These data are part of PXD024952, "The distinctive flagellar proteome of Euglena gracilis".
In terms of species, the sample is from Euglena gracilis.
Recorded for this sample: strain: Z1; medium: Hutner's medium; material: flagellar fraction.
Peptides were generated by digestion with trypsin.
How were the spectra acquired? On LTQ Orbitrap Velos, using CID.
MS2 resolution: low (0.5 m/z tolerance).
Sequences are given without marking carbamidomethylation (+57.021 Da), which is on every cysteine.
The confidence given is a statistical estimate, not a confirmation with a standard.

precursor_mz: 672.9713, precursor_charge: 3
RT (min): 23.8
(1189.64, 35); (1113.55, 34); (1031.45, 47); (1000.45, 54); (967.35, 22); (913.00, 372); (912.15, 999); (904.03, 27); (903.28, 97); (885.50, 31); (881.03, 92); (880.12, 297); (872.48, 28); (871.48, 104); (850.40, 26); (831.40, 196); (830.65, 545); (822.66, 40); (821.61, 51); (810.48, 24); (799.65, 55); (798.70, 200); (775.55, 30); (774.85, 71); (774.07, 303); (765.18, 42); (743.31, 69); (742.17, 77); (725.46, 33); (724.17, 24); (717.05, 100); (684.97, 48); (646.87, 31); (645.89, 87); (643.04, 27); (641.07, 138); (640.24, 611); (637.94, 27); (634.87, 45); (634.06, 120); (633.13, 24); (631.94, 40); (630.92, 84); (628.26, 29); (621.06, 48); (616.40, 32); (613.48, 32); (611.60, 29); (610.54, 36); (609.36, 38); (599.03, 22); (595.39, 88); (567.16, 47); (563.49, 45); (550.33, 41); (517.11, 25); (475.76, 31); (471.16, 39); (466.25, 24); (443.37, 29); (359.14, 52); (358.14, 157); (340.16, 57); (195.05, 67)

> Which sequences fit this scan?
1. GHYLNATAGTCEEM[Oxidation]YKR (prob. 0.99)

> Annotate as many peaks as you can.
y3 at 466.25; y4 at 613.48; y6 at 871.48; y7 at 1031.45; y9 at 1189.64; y9 2+ at 595.39; y10 2+ at 630.92; y12 2+ at 717.05; y13 2+ at 774.07; y14 2+ at 830.65; y15 2+ at 912.15; b2 at 195.05; b3 at 358.14; b4 at 471.16; b9 at 885.50; b3-H2O at 340.16; y15-H2O 2+ or y15-NH3 2+ at 903.28; b3 isotope at 359.14; y6 isotope at 872.48

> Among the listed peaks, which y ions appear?
y3, y4, y6, y7, y9, y10, y12, y13, y14 and y15.

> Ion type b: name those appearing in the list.
b2, b3, b4 and b9.

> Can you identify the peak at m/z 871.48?
The peak at m/z 871.48 is assigned to y6, which represents the last 6 residues (EEMYKR), charge 1+.